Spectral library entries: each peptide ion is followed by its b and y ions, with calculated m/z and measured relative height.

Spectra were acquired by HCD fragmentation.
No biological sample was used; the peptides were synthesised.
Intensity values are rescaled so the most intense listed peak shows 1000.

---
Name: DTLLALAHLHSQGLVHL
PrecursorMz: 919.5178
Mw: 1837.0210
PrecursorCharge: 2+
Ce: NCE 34
mass_to_charge: [132.102,217.082,269.161,330.166,368.229,443.250,514.287,538.335,606.336,627.371,679.365,698.396,698.408,753.425,835.467,890.484,948.551,1140.627,1211.664]
i: [76,208,1000,432,178,262,295,73,94,81,178,119,119,118,201,275,223,153,130]
label: ["y1","b2","y2","b3","y3","b4","b5","y5","y11 2+","b6","b13 2+","y13 2+","b7","y7","b8","y8","b9","y10","y11"]

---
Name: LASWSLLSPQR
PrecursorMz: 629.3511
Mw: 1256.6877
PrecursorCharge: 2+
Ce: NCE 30
mass_to_charge: [175.119,185.128,272.160,303.178,400.230,458.240,487.262,493.775,545.272,600.346,658.356,713.430,771.440,800.462,858.472,986.542,1073.574,1144.611]
i: [56,243,143,7,305,22,734,22,35,613,35,388,6,1000,4,243,396,94]
label: ["y1","b2","b3","y2","y3","b4","y4","y8 2+","b5","y5","b6","y6","b7","y7","b8","y8","y9","y10"]

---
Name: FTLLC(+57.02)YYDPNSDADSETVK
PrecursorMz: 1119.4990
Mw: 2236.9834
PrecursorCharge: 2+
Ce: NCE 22
mass_to_charge: [147.113,347.229,362.207,475.292,476.271,563.304,635.322,678.330,749.368,798.385,864.395,882.357,938.899,951.427,961.449,995.441,1065.469,1076.476,1162.522,1277.549,1440.613,1603.676,1763.707]
i: [54,107,167,197,46,88,211,70,86,189,47,83,163,72,200,75,55,504,1000,571,361,254,157]
label: ["y1","y3","b3","b4","y4","y5","b5","y6","y7","b6","y8","y15 2+","y16 2+","y9","b7","y17 2+","y10","b8","y11","y12","y13","y14","y15"]

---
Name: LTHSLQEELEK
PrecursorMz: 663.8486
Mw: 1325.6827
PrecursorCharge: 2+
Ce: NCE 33
mass_to_charge: [147.113,215.139,276.155,340.690,352.198,389.239,405.211,439.230,469.733,518.282,526.275,552.314,556.783,590.796,607.307,647.325,680.373,775.383,809.415,888.467,938.458,975.499,1051.542,1112.558,1180.584,1213.606]
i: [505,132,278,6,266,241,18,167,23,146,6,59,1000,34,241,139,65,139,93,240,160,599,40,136,26,19]
label: ["y1","b2","y2","b6 2+","b3","y3","b7 2+","b4","b8 2+","y4","b9 2+","b5","y9 2+","b10 2+","y10 2+","y5","b6","y6","b7","y7","b8","y8","b9","y9","b10","y10"]

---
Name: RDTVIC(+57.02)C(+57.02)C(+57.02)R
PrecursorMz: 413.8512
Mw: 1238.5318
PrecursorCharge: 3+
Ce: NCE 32
mass_to_charge: [175.119,248.094,272.135,328.109,335.150,373.183,373.187,472.251,495.180,585.336,655.211,768.295]
i: [210,18,157,63,162,553,553,948,500,233,1000,195]
label: ["y1","y3 2+","b2","y4 2+","y2","b3","b6 2+","b4","y3","b5","y4","y5"]

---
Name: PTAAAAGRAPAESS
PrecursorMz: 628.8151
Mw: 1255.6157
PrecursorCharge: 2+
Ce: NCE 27
mass_to_charge: [106.050,193.082,199.108,270.145,322.124,341.182,412.219,432.738,458.728,468.257,483.256,490.214,494.246,529.765,532.778,540.278,561.251,576.294,580.289,696.379,717.353,767.416,774.374,845.411,916.448,935.506,987.485,1058.522,1064.548,1151.580,1159.570]
i: [46,319,748,568,66,714,541,35,21,153,385,416,24,29,1000,32,138,813,30,167,83,407,825,1000,993,154,589,996,252,28,320]
label: ["y1","y2","b2","b3","y3","b4","b5","b10 2+","y10 2+","b11 2+","b6","y5","y11 2+","y12 2+","b12 2+","b7","y6","b13 2+","y13 2+","b8","y7","b9","y8","y9","y10","b11","y11","y12","b12","b13","y13"]

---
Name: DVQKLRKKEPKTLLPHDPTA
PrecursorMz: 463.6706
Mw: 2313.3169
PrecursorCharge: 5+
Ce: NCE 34
mass_to_charge: [191.103,215.103,343.161,370.724,408.247,434.772,440.238,450.945,484.628,498.819,522.323,560.017,563.341,592.368,638.055,675.914,676.397,726.438,782.980,839.522,996.631,1125.674]
i: [105,354,129,67,52,65,60,584,280,165,394,616,749,454,339,597,1000,112,143,492,74,172]
label: ["y2","b2","b3","b6 2+","b10 3+","b7 2+","y12 3+","b11 3+","b12 3+","b8 2+","b13 3+","b14 3+","b9 2+","b15 3+","b16 3+","b11 2+","b17 3+","b12 2+","b13 2+","b14 2+","b8","b9"]

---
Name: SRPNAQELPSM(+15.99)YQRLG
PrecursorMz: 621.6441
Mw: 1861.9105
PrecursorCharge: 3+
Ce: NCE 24
mass_to_charge: [189.123,244.140,263.640,327.670,345.224,392.191,392.195,448.733,455.236,473.283,484.237,497.259,526.273,540.775,540.779,605.300,614.293,636.346,654.332,759.854,783.374,783.382,810.396,837.904,870.414,896.458,967.467,1080.543,1080.551,1209.593]
i: [15,48,25,100,70,452,452,288,24,47,1000,28,59,124,124,16,25,89,109,14,721,721,17,34,106,563,853,31,31,22]
label: ["y2","b2","b5 2+","b6 2+","y3","b7 2+","y6 2+","b8 2+","b4","y4","y8 2+","b9 2+","b5","b10 2+","y9 2+","y10 2+","b11 2+","y5","b6","b13 2+","b7","y6","y14 2+","b14 2+","y7","b8","y8","b10","y9","y10"]

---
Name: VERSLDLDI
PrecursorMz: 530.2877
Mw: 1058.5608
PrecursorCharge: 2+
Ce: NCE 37
mass_to_charge: [132.102,229.118,247.129,350.685,385.219,472.251,585.336,700.362,813.446,831.457,928.473,960.500]
i: [239,117,148,32,46,79,53,1000,97,20,365,6]
label: ["y1","b2","y2","b6 2+","b3","b4","b5","b6","b7","y7","b8","y8"]

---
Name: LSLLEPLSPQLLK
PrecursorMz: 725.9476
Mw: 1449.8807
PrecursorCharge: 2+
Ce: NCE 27
mass_to_charge: [147.113,201.123,260.197,314.207,373.281,427.292,448.284,512.805,556.334,598.392,625.890,653.387,685.424,895.561,1024.604,1137.688]
i: [94,188,45,256,15,129,94,25,183,90,22,21,60,1000,286,90]
label: ["y1","b2","y2","b3","y3","b4","y8 2+","y9 2+","b5","y5","y11 2+","b6","y6","y8","y9","y10"]

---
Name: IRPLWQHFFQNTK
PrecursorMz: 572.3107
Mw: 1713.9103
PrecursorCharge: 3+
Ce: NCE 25
mass_to_charge: [147.113,248.160,270.192,397.737,461.233,466.267,539.801,613.335,618.301,637.330,666.409,677.364,723.370,734.386,784.399,784.910,794.467,921.458]
i: [206,74,76,119,630,1000,612,97,74,567,299,241,390,276,924,241,546,383]
label: ["y1","y2","b2","b6 2+","y7 2+","b7 2+","b8 2+","b9 2+","y9 2+","y5","b5","b10 2+","y11 2+","b11 2+","y6","b12 2+","b6","y7"]

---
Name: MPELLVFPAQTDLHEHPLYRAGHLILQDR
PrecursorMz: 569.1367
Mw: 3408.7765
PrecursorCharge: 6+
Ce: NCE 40
mass_to_charge: [175.119,229.101,266.148,290.146,358.143,418.204,447.761,471.227,476.272,511.791,517.963,531.289,563.650,584.311,589.841,606.664,644.373,652.350,671.373,683.380,690.045,727.915,757.457,762.070,776.441,804.756,828.435,830.448,844.971,894.516,909.492,951.537,978.022,1022.574,1034.564,1092.077,1142.601]
i: [783,110,18,74,493,195,16,376,10,25,57,601,40,410,23,14,266,84,68,265,78,64,103,100,1000,32,87,27,422,29,269,45,132,79,58,34,48]
label: ["y1","b2","y4 2+","y2","b3","y3","y7 2+","b4","y8 2+","y9 2+","y13 3+","y4","y14 3+","b5","y10 2+","y15 3+","y5","y16 3+","y11 2+","b6","y17 3+","y12 2+","y6","y19 3+","y13 2+","y20 3+","y21 3+","b7","y14 2+","y7","y15 2+","y8","y16 2+","y9","y17 2+","y18 2+","y19 2+"]

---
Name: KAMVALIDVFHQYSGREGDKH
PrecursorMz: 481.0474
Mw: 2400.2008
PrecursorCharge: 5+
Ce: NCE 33
mass_to_charge: [156.077,200.139,251.146,284.172,331.180,430.248,438.538,487.560,501.285,520.583,524.744,558.925,588.773,596.620,614.369,657.303,730.837,780.371,837.885,1048.481,1176.539]
i: [1000,12,27,48,36,98,44,54,178,27,19,100,60,45,135,73,43,12,25,17,12]
label: ["y1","b2","b5 2+","y2","b3","b4","y11 3+","y12 3+","b5","y13 3+","y9 2+","y14 3+","y10 2+","y15 3+","b6","y11 2+","y12 2+","y13 2+","y14 2+","y9","y10"]